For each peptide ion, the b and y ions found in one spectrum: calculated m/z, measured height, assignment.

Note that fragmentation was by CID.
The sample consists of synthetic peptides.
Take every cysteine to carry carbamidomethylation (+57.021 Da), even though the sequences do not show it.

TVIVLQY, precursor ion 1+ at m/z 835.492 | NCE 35
(310.140, 4) "y2"; (314.207, 6) "b3"; (413.276, 19) "b4"; (423.224, 8) "y3"; (522.292, 6) "y4"
(526.360, 32) "b5"; (635.376, 8) "y5"; (654.419, 100) "b6"

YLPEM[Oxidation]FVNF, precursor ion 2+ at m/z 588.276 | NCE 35
(277.155, 7) "b2"; (280.129, 39) "y2"; (374.207, 7) "b3"; (379.198, 7) "y3"; (503.250, 11) "b4"
(526.266, 29) "y4"; (650.285, 18) "b5"; (673.301, 7) "y5"; (797.354, 11) "b6"; (896.422, 100) "b7"
(899.397, 4) "y7"; (1010.465, 39) "b8"; (1012.481, 7) "y8"

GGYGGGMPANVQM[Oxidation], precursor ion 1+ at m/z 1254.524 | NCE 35
(507.223, 3) "y4"; (580.218, 3) "b7"; (675.313, 100) "y6"; (677.271, 2) "b8"; (748.308, 9) "b9"
(806.354, 3) "y7"; (862.351, 8) "b10"; (863.375, 6) "y8"; (920.396, 6) "y9"; (961.420, 47) "b11"
(977.418, 16) "y10"; (1089.478, 34) "b12"; (1140.481, 11) "y11"

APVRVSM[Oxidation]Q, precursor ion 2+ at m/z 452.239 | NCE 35
(147.076, 23) "y1"; (169.097, 8) "b2"; (268.166, 7) "b3"; (294.112, 23) "y2"; (368.195, 2) "y6²⁺"
(379.205, 11) "b7²⁺"; (381.144, 23) "y3"; (416.721, 100) "y7²⁺"; (424.267, 58) "b4"; (480.212, 14) "y4"
(523.335, 36) "b5"; (610.367, 28) "b6"; (636.313, 23) "y5"; (735.382, 28) "y6"; (757.403, 82) "b7"
(832.435, 3) "y7"

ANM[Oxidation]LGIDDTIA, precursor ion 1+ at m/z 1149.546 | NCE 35
(446.207, 1) "b4"; (503.228, 1) "b5"; (616.312, 10) "b6"; (647.325, 1) "y6"; (704.346, 3) "y7"
(731.339, 10) "b7"; (817.430, 8) "y8"; (846.366, 12) "b8"; (947.414, 29) "b9"; (964.466, 8) "y9"
(1060.498, 100) "b10"; (1078.509, 1) "y10"

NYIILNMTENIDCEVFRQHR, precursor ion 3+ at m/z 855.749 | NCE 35
(278.114, 7) "b2"; (391.198, 26) "b3"; (486.262, 1) "y7²⁺"; (504.282, 8) "b4"; (566.277, 8) "y8²⁺"
(617.366, 5) "b5"; (623.791, 3) "y9²⁺"; (680.333, 2) "y10²⁺"; (731.409, 1) "b6"; (737.354, 8) "y11²⁺"
(743.406, 2) "y5"; (801.876, 8) "y12²⁺"; (842.474, 1) "y6"; (917.920, 18) "y14²⁺"; (974.941, 54) "y15²⁺"
(1031.483, 72) "y16²⁺"; (1088.025, 100) "y17²⁺"; (1092.539, 1) "b9"; (1131.548, 2) "y8"; (1144.567, 64) "y18²⁺"

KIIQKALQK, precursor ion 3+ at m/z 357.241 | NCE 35
(147.113, 17) "y1"; (230.150, 28) "y4²⁺"; (242.186, 11) "b2"; (275.171, 6) "y2"; (294.197, 6) "y5²⁺"
(341.734, 22) "b6²⁺"; (388.255, 22) "y3"; (398.276, 11) "b7²⁺"; (414.769, 61) "y7²⁺"; (459.293, 39) "y4"
(462.305, 33) "b8²⁺"; (471.311, 100) "y8²⁺"; (483.329, 11) "b4"; (587.388, 6) "y5"; (611.424, 11) "b5"

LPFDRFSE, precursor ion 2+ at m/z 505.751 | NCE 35
(211.144, 4) "b2"; (235.092, 2) "y2"; (358.213, 1) "b3"; (388.708, 1) "b6²⁺"; (400.682, 7) "y6²⁺"
(432.224, 3) "b7²⁺"; (449.209, 100) "y7²⁺"; (473.239, 2) "b4"; (538.262, 3) "y4"; (653.289, 8) "y5"
(776.409, 2) "b6"; (800.357, 22) "y6"; (863.441, 2) "b7"; (897.410, 9) "y7"

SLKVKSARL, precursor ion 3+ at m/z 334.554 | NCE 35
(201.123, 12) "b2"; (214.647, 11) "b4²⁺"; (223.640, 11) "y4²⁺"; (278.694, 9) "b5²⁺"; (288.203, 7) "y2"
(322.211, 1) "b6²⁺"; (357.729, 2) "b7²⁺"; (359.240, 8) "y3"; (401.269, 100) "y7²⁺"; (428.287, 11) "b4"
(435.780, 2) "b8²⁺"; (446.272, 27) "y4"; (457.811, 18) "y8²⁺"; (556.382, 9) "b5"; (574.367, 2) "y5"
(673.436, 2) "y6"

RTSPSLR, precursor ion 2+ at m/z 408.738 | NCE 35
(175.119, 91) "y1"; (258.156, 4) "b2"; (265.140, 9) "b5²⁺"; (288.203, 4) "y2"; (321.682, 9) "b6²⁺"
(330.687, 91) "y6²⁺"; (345.188, 22) "b3"; (442.241, 9) "b4"; (472.288, 26) "y4"; (529.273, 52) "b5"
(559.320, 39) "y5"; (642.357, 100) "b6"; (660.367, 70) "y6"